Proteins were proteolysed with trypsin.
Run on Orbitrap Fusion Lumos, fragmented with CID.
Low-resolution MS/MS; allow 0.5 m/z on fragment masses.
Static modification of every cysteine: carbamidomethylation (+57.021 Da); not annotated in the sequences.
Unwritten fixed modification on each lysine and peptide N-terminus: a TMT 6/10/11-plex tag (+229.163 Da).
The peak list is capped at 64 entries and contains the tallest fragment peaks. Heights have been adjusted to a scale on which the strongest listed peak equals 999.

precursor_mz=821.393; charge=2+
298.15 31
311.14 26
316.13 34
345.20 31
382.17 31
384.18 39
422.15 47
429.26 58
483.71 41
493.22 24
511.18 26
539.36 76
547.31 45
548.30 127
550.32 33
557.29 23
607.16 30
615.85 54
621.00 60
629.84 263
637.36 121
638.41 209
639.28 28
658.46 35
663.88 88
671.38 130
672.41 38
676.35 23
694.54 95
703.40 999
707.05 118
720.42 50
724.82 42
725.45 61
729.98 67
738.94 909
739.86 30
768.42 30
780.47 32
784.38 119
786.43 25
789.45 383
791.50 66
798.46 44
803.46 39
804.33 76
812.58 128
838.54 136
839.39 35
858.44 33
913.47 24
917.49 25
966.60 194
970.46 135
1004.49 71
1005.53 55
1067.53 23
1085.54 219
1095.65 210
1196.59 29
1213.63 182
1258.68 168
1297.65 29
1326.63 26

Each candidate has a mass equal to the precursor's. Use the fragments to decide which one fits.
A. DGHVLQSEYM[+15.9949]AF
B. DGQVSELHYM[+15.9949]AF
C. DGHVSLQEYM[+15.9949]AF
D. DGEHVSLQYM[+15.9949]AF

Candidate C, DGHVSLQEYM[+15.9949]AF. Match counts for b and y ions: 17 for A, 11 for B, 21 for C and 11 for D.

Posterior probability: 99%
Annotation: 703.40: b10(2+); 738.94: b11(2+); 629.84: b9(2+); 1085.54: y9-H2O; 1095.65: b8; 638.41: b4; 966.60: b7; 1258.68: b9; 838.54: b6; 812.58: precursor-H2O(2+); 548.30: b8(2+); 694.54: b10-H2O(2+); 539.36: b3; 804.33: y6; 1004.49: y8; 725.45: b5; 1005.53: y8+i; 547.31: y4; 839.39: b6+i; 345.20: b1; 1297.65: y11; 639.28: b4+i; 917.49: y7; 786.43: y6-H2O; 676.35: y5